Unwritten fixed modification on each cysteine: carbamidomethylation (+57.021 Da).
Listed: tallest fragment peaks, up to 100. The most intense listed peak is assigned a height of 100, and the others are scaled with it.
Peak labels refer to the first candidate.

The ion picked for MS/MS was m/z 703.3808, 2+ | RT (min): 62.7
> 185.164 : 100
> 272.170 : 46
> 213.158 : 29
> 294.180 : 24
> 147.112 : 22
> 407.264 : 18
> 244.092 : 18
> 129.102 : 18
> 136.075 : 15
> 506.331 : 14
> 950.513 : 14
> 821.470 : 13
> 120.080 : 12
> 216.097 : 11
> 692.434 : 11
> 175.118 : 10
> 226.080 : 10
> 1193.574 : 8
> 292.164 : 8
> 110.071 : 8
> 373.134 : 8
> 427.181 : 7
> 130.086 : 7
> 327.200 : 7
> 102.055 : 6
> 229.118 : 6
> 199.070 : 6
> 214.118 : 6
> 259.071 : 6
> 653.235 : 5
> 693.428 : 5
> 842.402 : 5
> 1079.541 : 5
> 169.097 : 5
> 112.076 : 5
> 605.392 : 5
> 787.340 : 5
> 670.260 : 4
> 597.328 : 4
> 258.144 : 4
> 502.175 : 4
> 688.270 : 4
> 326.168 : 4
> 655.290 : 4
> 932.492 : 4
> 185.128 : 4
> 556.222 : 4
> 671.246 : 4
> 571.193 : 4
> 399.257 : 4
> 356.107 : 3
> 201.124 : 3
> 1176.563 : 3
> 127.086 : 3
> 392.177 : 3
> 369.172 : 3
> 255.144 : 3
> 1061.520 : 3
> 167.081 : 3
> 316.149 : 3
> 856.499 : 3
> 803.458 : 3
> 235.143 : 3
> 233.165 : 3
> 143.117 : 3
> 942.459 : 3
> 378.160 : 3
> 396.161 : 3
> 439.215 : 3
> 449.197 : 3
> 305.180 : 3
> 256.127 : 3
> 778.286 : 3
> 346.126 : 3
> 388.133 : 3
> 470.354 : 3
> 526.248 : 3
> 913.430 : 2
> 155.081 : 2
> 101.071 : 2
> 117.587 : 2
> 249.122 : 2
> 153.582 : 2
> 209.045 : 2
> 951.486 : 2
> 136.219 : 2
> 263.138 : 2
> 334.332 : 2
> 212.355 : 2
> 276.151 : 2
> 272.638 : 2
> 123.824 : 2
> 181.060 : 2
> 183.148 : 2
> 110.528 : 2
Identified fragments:
147.112 y1
294.180 y2
407.264 y3
506.331 y4
605.392 y5
692.434 y6
821.470 y7
950.513 y8
213.158 b2
327.200 b3
129.102 y1-H2O
130.086 y1-NH3
803.458 y7-H2O
1176.563 y10-NH3
439.215 b4-NH3
185.164 a2
214.118 VN internal
216.097 NE-CO internal
226.080 NE-H2O internal
244.092 NE internal
316.149 ESV internal
373.134 NEE internal
388.133 EEE internal
399.257 SVVL internal
502.175 NEEE internal
102.055 imm. E
120.080 imm. F
Suggested sequence: LVNEEESVVLFK
Chance of being right: 99%
Mods: none | Theoretical neutral mass: 1404.7500 Da | Backbone bonds with an ion: 10 of 11 | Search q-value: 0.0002 | Protein match: Divalent-cation tolerance protein CutA (Modular protein) (NITMOv2_4163, A0A0K2GHU8) | Organism: Nitrospira moscoviensis

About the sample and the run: The sample comes from Nitrospira moscoviensis. Conditions of this sample: run type: fraction series; strain: M-1; genome: NZ_CP011801.1; material: cells; medium: NOB mineral salts medium with nitrite; setting: membrane bioreactor, steady state; extract: soluble protein fraction, high pH reversed-phase fractionated; fraction: high pH fraction 3. Protease: trypsin. Instrument for these spectra: Q Exactive.